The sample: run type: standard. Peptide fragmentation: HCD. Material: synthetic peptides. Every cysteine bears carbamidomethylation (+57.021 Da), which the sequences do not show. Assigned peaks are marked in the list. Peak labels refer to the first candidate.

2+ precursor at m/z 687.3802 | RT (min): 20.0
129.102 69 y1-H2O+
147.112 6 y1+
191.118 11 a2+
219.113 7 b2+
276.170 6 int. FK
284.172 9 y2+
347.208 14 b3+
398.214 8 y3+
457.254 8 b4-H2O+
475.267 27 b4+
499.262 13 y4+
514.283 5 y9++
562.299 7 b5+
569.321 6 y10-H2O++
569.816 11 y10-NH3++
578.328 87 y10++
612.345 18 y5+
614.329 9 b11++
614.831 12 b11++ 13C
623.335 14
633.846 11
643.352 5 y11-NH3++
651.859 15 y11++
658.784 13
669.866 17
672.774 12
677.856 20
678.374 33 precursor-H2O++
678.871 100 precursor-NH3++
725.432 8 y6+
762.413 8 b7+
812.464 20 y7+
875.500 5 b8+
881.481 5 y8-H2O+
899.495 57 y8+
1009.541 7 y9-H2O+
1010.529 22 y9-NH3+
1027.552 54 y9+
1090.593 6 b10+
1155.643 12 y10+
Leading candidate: AFKQSSILTNHK [secure]
PTMs: none
Formula: C61H100N18O18
Error: -0.3 ppm
Share of listed intensity explained: 89%
Precursor neutral mass: 1372.746 Da
Order not fixed by the main ion series: none